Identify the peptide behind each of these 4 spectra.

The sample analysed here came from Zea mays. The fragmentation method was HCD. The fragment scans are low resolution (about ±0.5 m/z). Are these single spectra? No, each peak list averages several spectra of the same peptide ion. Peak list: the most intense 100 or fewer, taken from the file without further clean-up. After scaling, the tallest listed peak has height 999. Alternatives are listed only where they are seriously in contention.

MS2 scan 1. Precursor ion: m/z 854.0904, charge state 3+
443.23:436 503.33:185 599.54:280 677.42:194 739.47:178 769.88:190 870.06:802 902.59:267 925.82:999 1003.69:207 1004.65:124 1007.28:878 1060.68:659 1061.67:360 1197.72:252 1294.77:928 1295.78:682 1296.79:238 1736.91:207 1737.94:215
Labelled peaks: 902.59 = y8; 1003.69 = y9 +T; 1060.68 = y10 +G; 1197.72 = y11 +H; 599.54 = y11++; 1294.77 = y12 +P; 769.88 = y14++ +DE; 1736.91 = y16 +PT; 925.82 = y17++ +L; 1007.28 = y18++ +Y; 1004.65 = y9 isotope; 1061.67 = y10 isotope; 1295.78 = y12 isotope; 1737.94 = y16 isotope
Rank 1: FADDVYLPTDEPHGTIEATLISR
ID confidence: probable
Calculated monoisotopic mass: 2559.2493 Da
Bond coverage: 9 of 22

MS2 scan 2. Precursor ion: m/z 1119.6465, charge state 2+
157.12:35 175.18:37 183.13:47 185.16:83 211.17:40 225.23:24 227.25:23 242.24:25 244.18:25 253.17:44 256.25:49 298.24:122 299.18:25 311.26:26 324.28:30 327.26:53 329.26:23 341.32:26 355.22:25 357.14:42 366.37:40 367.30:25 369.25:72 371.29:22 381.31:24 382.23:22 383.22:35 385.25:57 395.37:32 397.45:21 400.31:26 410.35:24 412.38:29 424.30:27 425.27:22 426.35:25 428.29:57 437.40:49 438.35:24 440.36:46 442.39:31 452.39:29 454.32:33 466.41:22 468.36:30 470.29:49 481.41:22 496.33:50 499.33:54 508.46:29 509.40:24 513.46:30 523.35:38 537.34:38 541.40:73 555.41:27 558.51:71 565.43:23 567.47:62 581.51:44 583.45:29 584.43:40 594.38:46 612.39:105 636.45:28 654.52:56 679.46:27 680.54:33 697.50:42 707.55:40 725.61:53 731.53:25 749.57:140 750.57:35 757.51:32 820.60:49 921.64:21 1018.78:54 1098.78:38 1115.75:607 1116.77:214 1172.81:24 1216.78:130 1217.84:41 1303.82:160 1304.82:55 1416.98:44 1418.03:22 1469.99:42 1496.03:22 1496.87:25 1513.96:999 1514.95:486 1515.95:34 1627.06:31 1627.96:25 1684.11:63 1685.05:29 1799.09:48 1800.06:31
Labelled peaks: 175.18 = y1 +R; 385.25 = y3 +PL; 581.51 = y5 +PV; 749.57 = y7 +PA; 820.60 = y8 +A; 921.64 = y9 +T; 1018.78 = y10 +P; 1115.75 = y11 +P; 1216.78 = y12 +T; 1303.82 = y13 +S; 1416.98 = y14 +L; 1513.96 = y15 +P; 757.51 = y15++; 1627.06 = y16 +L; 1684.11 = y17 +G; 1799.09 = y18 +N(deam); 185.16 = b2 +AL; 298.24 = b3 +L; 369.25 = b4 +A; 440.36 = b5 +A; 555.41 = b6 +N(deam); 612.39 = b7 +G; 725.61 = b8 +L; 466.41 = y4-H2O; 731.53 = y7-H2O; 1098.78 = y11-NH3; 1496.03 = y15-H2O; 537.34 = b6-H2O; 594.38 = b7-H2O; 707.55 = b8-H2O; 341.32 = a4; 412.38 = a5; 584.43 = a7; 697.50 = a8; 750.57 = y7 isotope; 1116.77 = y11 isotope; 1217.84 = y12 isotope; 1304.82 = y13 isotope; 1418.03 = y14 isotope; 1514.95 = y15 isotope; 1627.96 = y16 isotope; 1685.05 = y17 isotope; 1800.06 = y18 isotope
Rank 1: ALLAAN(deam)GLPLSTPPTAPAPVPLR
ID confidence: secure
Calculated monoisotopic mass: 2237.2784 Da
Bond coverage: 18 of 22

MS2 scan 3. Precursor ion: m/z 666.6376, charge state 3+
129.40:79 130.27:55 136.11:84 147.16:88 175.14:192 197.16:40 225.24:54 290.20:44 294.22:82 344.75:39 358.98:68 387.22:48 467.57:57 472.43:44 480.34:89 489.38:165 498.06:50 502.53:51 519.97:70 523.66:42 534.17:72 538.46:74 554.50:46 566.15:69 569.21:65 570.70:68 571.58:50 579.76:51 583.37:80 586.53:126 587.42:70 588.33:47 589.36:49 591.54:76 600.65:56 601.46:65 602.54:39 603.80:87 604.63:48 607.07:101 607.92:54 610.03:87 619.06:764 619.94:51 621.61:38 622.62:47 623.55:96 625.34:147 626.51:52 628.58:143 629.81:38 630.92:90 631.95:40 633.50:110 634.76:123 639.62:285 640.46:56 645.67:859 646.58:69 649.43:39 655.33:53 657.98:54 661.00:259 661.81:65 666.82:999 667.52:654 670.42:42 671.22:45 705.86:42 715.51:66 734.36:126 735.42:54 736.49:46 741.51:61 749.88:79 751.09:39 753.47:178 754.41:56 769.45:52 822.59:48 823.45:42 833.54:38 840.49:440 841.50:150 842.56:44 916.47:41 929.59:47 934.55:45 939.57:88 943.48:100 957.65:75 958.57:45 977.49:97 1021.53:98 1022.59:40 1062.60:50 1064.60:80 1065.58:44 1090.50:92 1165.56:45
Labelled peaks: 175.14 = y1 +R; 290.20 = y2 +D; 625.34 = y5 +STF; 753.47 = y6 +Q; 840.49 = y7 +S; 977.49 = y8 +H; 489.38 = y8++; 1064.60 = y9 +S; 1165.56 = y10 +T; 583.37 = y10++; 749.88 = y13++ +SM(ox)V; 628.58 = y16+++ +RDI; 387.22 = b3 +DRD; 294.22 = b5++ +IS; 734.36 = b6 +M(ox); 833.54 = b7 +V; 934.55 = b8 +T; 1021.53 = b9 +S; 623.55 = b11++ +HS; 480.34 = y8-H2O++; 916.47 = b8-H2O; 661.00 = precursor-H2O+++; 626.51 = y5 isotope; 754.41 = y6 isotope; 841.50 = y7 isotope; 1022.59 = b9 isotope; 1065.58 = y9 isotope
Rank 1: DRDISM(ox)VTSHSQSTFDR
ID confidence: secure
Calculated monoisotopic mass: 1996.8909 Da
Bond coverage: 13 of 16

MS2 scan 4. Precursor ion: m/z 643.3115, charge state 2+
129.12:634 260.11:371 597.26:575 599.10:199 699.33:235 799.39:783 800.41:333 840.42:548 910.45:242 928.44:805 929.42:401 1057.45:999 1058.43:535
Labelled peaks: 260.11 = y2 +LK; 597.26 = y5 +SSY; 799.39 = y7 +TT; 928.44 = y8 +E; 1057.45 = y9 +E; 129.12 = y1-H2O; 910.45 = y8-H2O; 800.41 = y7 isotope; 929.42 = y8 isotope; 1058.43 = y9 isotope
Rank 1: DLEETTSSYLK
ID confidence: secure
Calculated monoisotopic mass: 1284.6085 Da
Bond coverage: 5 of 10